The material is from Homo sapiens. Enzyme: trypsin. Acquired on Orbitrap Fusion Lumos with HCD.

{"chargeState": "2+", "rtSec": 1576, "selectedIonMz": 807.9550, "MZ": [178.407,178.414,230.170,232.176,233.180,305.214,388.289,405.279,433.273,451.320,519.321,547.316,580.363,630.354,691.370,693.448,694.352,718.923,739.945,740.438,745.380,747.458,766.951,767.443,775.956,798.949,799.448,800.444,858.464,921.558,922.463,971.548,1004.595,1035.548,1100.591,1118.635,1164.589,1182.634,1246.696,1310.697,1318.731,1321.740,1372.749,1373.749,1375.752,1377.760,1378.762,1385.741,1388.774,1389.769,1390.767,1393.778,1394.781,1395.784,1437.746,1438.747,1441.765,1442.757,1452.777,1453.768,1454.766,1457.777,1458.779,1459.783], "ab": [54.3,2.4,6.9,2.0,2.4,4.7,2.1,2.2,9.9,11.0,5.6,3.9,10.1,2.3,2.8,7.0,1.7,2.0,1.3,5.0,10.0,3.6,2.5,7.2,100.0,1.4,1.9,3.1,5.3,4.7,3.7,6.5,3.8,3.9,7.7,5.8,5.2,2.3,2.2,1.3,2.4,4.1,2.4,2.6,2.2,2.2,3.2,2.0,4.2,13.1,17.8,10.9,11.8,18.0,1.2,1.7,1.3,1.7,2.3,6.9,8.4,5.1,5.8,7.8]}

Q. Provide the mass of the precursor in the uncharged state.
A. Subtract 1.00728 from the m/z and multiply the result by 2: 1613.895 Da.

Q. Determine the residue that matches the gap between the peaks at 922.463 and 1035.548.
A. Taking the difference yields 113.085, in agreement with leucine or isoleucine (L/I), residue mass 113.084.

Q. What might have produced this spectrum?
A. (+304.21)-QNM(+15.99)DLLEK(+304.21)
ID confidence: 0.99

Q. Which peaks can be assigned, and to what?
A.
| m/z | ion |
|---|---|
| 305.214 | intact tag |
| 405.279 | a1 |
| 433.273 | b1 |
| 451.320 | y1 |
| 519.321 | a2 |
| 547.316 | b2 |
| 580.363 | y2 |
| 630.354 | b3-CH4SO |
| 693.448 | y3 |
| 694.352 | b3 |
| 745.380 | b4-CH4SO |
| 775.956 | prec-CH4SO^2+ |
| 798.949 | prec-H2O^2+ |
| 799.448 | prec-NH3^2+ |
| 858.464 | b5-CH4SO |
| 921.558 | y5 |
| 922.463 | b5 |
| 971.548 | b6-CH4SO |
| 1004.595 | y6-CH4SO |
| 1035.548 | b6 |
| 1100.591 | b7-CH4SO |
| 1118.635 | y7-CH4SO |
| 1164.589 | b7 |
| 1182.634 | y7 |